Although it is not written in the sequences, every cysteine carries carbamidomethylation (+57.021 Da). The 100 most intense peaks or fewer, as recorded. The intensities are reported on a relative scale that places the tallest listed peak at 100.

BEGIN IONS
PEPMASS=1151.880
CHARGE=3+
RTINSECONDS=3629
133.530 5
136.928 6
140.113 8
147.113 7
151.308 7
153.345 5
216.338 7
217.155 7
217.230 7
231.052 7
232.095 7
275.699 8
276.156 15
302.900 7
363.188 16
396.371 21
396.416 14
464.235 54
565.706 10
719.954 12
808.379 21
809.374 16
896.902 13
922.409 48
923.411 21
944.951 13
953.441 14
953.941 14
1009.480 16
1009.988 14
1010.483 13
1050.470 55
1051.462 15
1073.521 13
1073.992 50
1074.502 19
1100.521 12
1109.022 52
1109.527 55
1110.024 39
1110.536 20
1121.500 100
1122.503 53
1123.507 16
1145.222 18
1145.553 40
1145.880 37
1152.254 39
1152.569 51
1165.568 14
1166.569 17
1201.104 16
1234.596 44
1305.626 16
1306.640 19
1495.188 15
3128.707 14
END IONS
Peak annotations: 147.113 y1, 276.156 y2, 363.188 y3, 464.235 y4, 922.409 y8, 923.411 y8 13C, 1050.470 y9, 1121.500 y10, 1122.503 y10 13C, 1123.507 y10 13C2, 1234.596 y11, 1305.626 y12, 1306.640 y12 13C
ID: TAVDKTEDSLEGCLDCLLQALAQNNTETSEK, very likely, 90%
Elemental formula: C140H233N39O58S2
Calculated mass: 3452.5923 Da
Explained intensity: 37%
Measured neutral mass: 3452.618 Da

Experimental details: organism=Homo sapiens. The spectra were recorded with HCD fragmentation.